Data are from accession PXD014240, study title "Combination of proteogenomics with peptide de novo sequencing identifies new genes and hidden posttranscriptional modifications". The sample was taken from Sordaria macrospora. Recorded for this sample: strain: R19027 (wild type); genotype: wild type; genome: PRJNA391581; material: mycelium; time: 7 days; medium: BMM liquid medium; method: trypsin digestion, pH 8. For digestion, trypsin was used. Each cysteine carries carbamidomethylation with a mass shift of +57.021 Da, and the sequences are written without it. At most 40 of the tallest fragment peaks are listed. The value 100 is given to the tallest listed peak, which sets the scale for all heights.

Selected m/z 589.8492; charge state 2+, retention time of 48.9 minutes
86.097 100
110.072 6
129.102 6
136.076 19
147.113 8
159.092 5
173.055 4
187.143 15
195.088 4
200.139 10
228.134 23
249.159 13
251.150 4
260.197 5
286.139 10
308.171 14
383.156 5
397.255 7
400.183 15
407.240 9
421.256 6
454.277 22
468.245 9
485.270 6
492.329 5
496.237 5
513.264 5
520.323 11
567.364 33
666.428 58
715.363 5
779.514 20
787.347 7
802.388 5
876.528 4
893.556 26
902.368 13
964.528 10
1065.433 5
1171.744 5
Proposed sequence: GDINIVLGHLK (0.99)
Modified residues: none | Formula: C53H91N15O15 | Calculated monoisotopic mass: 1177.6819 Da | Error: +1.6 ppm | Explained intensity: 77% | Backbone bonds with an ion: 9 of 10 | Source protein: Elongation factor 3 (SMACR_03040, A0A8S8ZNZ7) | Position in protein: 341-351 | Protein's organism: Sordaria macrospora | Neutral mass: 1177.684 Da
Fragment matches: 86.097 is imm(L/I) | 110.072 is imm(H) | 129.102 is y1-H2O | 147.113 is y1 | 173.055 is b2 | 195.088 is GH internal | 200.139 is IN-CO internal | 228.134 is IN internal | 251.150 is HL internal | 260.197 is y2 | 286.139 is b3 | 308.171 is LGH internal | 383.156 is b4-NH3 | 397.255 is y3 | 400.183 is b4 | 407.240 is VLGH internal | 421.256 is LGHL internal | 454.277 is y4 | 485.270 is a5 | 496.237 is b5-NH3 | 513.264 is b5 | 567.364 is y5 | 666.428 is y6 | 779.514 is y7 | 876.528 is y8-NH3 | 893.556 is y8